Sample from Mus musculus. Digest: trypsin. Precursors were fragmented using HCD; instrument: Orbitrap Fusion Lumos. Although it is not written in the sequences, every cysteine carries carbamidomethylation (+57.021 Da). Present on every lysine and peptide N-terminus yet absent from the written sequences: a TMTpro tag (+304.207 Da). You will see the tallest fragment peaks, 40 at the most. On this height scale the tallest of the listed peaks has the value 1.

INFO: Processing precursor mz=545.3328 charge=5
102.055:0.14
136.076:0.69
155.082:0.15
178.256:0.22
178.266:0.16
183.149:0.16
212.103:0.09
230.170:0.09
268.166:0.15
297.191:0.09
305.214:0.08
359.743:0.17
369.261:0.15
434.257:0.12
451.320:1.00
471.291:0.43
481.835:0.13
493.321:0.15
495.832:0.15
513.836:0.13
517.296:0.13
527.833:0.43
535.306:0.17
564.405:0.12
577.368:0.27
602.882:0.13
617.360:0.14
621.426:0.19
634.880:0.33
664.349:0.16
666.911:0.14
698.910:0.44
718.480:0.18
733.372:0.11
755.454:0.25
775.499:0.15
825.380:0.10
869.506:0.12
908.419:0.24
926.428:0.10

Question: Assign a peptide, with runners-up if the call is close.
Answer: KM[Oxidation]GLVDQLVEPLGPGIK (0.99)

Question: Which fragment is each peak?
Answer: 451.32 is y1; 564.41 is y2; 621.43 is y3; 718.48 is y4; 359.74 is y4^2; 775.50 is y5; 493.32 is y7^2; 369.26 is b1^2; 471.29 is b3^2; 527.83 is b4^2; 577.37 is b5^2; 634.88 is b6^2; 698.91 is b7^2; 755.45 is b8^2; 869.51 is b10^2; 155.08 is internal GP; 212.10 is internal GPG; 268.17 is internal PLG; 102.06 is E immonium; 305.21 is tag ion